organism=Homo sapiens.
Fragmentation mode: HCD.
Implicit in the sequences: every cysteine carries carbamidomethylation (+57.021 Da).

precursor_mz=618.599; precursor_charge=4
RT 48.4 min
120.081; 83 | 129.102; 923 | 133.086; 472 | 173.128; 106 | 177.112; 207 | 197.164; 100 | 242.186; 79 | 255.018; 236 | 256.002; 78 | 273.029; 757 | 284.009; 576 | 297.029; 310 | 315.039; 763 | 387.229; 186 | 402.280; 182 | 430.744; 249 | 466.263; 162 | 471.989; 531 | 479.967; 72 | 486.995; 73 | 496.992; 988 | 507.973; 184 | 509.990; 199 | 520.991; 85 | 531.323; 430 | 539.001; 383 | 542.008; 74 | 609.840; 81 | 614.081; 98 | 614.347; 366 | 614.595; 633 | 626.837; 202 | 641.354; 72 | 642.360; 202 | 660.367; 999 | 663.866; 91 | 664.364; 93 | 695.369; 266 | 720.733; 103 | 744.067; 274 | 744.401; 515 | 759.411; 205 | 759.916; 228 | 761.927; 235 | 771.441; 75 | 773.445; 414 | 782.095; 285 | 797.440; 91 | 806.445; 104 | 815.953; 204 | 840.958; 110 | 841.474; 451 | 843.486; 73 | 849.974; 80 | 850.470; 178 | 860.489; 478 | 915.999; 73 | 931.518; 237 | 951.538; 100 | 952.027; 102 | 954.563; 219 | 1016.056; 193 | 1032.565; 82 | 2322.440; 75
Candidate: KIAQEATVLKDELTASLEEVRK
Certainty: 0.99
Also possible: -
Modifications: none | Calculated mass: 2470.3643 Da | Matched intensity: 55% | From protein: Catenin alpha-3 (CTNNA3, Q9UI47) | Location: 75-96 | Organism: Homo sapiens | Residues the ladder does not order: K1-I2, A3-Q4, T7-V8, D11-E12, V20-K22
Annotated peaks:
m/z 402.280: y3
m/z 531.323: y4
m/z 660.367: y5
m/z 773.445: y6
m/z 387.229: y6++
m/z 860.489: y7
m/z 430.744: y7++
m/z 931.518: y8
m/z 466.263: y8++
m/z 1032.565: y9
m/z 695.369: y12++
m/z 759.411: y13++
m/z 815.953: y14++
m/z 915.999: y16++
m/z 951.538: y17++
m/z 1016.056: y18++
m/z 744.067: y20+++
m/z 242.186: b2
m/z 641.354: b6
m/z 841.474: b8
m/z 954.563: b9
m/z 663.866: b12++
m/z 806.445: b15++
m/z 849.974: b16++
m/z 129.102: y1-H2O
m/z 642.360: y5-H2O
m/z 761.927: b14-H2O++
m/z 797.440: b15-H2O++
m/z 840.958: b16-H2O++
m/z 614.347: parent-NH3++++
m/z 614.595: parent-NH3++++ 13C
m/z 664.364: b12++ 13C
m/z 744.401: y20+++ 13C
m/z 759.916: y13++ 13C